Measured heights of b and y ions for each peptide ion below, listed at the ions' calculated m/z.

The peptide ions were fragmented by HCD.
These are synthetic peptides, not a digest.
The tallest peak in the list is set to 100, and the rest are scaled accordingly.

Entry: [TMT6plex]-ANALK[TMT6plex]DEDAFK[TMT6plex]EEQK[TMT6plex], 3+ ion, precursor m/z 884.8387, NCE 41
301.207	35	b1
376.276	100	y1
415.250	34	b2
486.287	36	b3
504.334	25	y2
536.332	9	b6 2+
560.342	7	y5 2+
599.371	21	b4
633.377	18	y3
658.367	36	b8 2+
669.395	24	y7 2+
762.419	31	y4
791.430	9	y9 2+
956.629	15	b5
1010.570	9	b12 2+
1071.656	39	b6
1119.677	15	y5
1315.726	34	b8
1337.783	15	y7

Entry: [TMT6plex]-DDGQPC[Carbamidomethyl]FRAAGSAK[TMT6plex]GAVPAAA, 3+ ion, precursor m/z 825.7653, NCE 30
161.092	9	y2
232.129	6	y3
329.182	100	y4
345.197	26	b1
428.250	9	y5
460.224	69	b2
517.246	6	b3
603.282	20	b8 2+
638.801	3	b9 2+
645.304	43	b4
746.346	3	b12 2+
915.996	20	y17 2+
960.494	6	b14 2+
980.025	3	y18 2+
989.004	9	b15 2+
1008.536	43	y19 2+
1024.523	34	b16 2+
1066.049	26	y20 2+
1074.057	46	b17 2+

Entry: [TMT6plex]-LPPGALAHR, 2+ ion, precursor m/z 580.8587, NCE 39
175.119	38	y1
312.178	5	y2
343.254	79	b1
361.209	17	y7 2+
383.215	4	y3
409.735	21	y8 2+
440.307	5	b2
493.803	1	b8 2+
496.299	3	y4
567.336	3	y5
594.381	2	b4
624.358	10	y6
665.418	6	b5
721.410	21	y7
778.502	6	b6
818.463	100	y8
849.540	7	b7

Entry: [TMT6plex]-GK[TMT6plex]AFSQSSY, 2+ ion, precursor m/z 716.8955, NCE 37
182.081	20	y1
269.113	14	y2
287.192	6	b1
356.145	1	y3
431.781	37	b4 2+
475.297	49	b5 2+
539.326	100	b6 2+
582.843	65	b7 2+
626.359	27	b8 2+
644.450	12	b2
715.487	13	b3
862.555	12	b4
949.587	10	b5
1077.646	9	b6
1146.599	3	y8
1164.678	2	b7

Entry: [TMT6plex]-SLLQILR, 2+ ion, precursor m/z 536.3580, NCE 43
175.119	86	y1
288.203	9	y2
317.202	26	b1
401.287	6	y3
430.286	52	b2
529.346	7	y4
543.370	70	b3
642.430	13	y5
671.429	100	b4
755.514	8	y6
784.513	18	b5

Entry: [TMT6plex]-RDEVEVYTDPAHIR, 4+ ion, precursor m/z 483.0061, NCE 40
175.119	24	y1
213.135	17	y3 2+
248.653	4	y4 2+
251.153	13	b2 2+
288.203	15	y2
297.180	16	y5 2+
315.674	17	b3 2+
365.208	8	b4 2+
386.271	2	b1
425.262	36	y3
429.730	100	b5 2+
479.264	43	b6 2+
496.299	36	y4
501.298	3	b2
560.795	13	b7 2+
593.352	41	y5
611.319	2	b8 2+
630.341	3	b3
668.833	18	b9 2+
708.379	2	y6
729.409	3	b4
809.426	2	y7
858.452	30	b5
957.520	11	b6
1120.584	2	b7
1336.658	1	b9

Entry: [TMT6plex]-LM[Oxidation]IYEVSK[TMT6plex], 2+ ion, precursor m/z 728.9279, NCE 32
343.254	88	b1
376.276	51	y1
463.308	77	y2
490.290	42	b2
562.376	68	y3
603.374	23	b3
691.419	47	y4
766.437	20	b4
854.482	100	y5
895.480	31	b5
967.566	49	y6
994.548	23	b6
1081.580	9	b7
1114.602	22	y7

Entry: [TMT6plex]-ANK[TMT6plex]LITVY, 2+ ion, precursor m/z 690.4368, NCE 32
182.081	2	y1
281.150	2	y2
301.207	4	b1
382.197	1	y3
415.250	3	b2
443.300	30	b4 2+
499.842	65	b5 2+
550.366	100	b6 2+
599.900	70	b7 2+
772.508	3	b3
885.592	6	b4
965.623	2	y6
998.676	8	b5
1079.666	5	y7
1099.724	4	b6

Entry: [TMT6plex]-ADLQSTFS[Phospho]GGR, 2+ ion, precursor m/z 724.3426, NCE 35
175.119	43	y1
232.140	5	y2
289.162	33	y3
301.207	41	b1
416.234	100	b2
529.318	26	b3
657.377	45	b4
744.409	26	b5
845.457	20	b6
992.525	4	b7

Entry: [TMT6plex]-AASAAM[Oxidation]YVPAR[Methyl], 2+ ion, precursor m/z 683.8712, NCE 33
189.135	100	y1
301.207	79	b1
357.224	49	y3
372.244	65	b2
456.293	13	y4
459.276	41	b3
530.314	41	b4
601.351	53	b5
619.356	26	y5
748.386	45	b6
837.429	10	y7
908.466	12	y8
911.449	39	b7
995.498	17	y9
1010.518	59	b8
1066.535	21	y10
1178.608	12	b10

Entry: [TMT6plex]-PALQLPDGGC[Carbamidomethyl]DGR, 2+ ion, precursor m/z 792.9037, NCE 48
175.119	24	y1
232.140	100	y2
327.223	9	b1
347.167	6	y3
398.260	84	b2
507.198	1	y4
511.344	39	b3
564.219	2	y5
621.241	35	y6
639.403	22	b4
752.487	2	b5
833.321	3	y8

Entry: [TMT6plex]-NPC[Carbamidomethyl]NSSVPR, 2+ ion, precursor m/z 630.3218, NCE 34
175.119	17	y1
272.172	24	y2
344.213	97	b1
371.240	5	y3
458.272	5	y4
458.719	6	y8 2+
545.304	4	y5
601.297	6	b3
659.347	5	y6
715.339	5	b4
802.372	7	b5
819.378	4	y7
889.404	27	b6
916.431	100	y8
988.472	36	b7
1085.525	5	b8